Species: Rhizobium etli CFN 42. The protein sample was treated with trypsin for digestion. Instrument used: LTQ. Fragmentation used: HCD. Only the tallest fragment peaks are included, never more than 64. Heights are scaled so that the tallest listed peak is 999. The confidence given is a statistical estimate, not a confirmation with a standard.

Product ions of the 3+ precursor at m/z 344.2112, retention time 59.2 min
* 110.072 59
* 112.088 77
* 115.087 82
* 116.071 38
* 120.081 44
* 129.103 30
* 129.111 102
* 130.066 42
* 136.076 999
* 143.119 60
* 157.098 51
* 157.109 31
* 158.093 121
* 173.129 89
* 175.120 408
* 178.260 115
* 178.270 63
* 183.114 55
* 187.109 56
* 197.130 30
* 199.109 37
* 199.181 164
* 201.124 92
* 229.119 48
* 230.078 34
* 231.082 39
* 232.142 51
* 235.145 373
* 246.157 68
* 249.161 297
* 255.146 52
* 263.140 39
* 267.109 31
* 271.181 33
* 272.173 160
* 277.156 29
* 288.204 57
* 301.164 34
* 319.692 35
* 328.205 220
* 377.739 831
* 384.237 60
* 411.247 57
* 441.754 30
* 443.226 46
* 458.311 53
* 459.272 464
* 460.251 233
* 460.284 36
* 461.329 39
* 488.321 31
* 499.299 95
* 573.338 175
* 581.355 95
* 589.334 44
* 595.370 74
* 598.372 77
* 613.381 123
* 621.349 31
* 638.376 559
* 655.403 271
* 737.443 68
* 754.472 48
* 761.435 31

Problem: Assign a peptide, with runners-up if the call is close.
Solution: LYVGGLRPR (prob. 0.99)

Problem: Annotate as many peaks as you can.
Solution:
mz,ion
136.076,imm(Y)
377.739,y7++
638.376,y6-NH3
459.272,y8++
175.120,y1
235.145,internal YV-CO
249.161,a2
655.403,y6
328.205,y6++
272.173,y2
158.093,y1-NH3
581.355,y5-NH3
112.088,imm(R-NH3)
737.443,y7-NH3
384.237,internal GGLR
411.247,y3-NH3
255.146,y2-NH3
157.098,internal VG
754.472,y7
263.140,internal YV
319.692,y6-NH3++
271.181,y4++
157.109,y1-H2O
129.103,internal VG-CO
277.156,b2

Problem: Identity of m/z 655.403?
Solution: It is y6 at m/z 655.403: the last 6 residues (GGLRPR), charge 1+.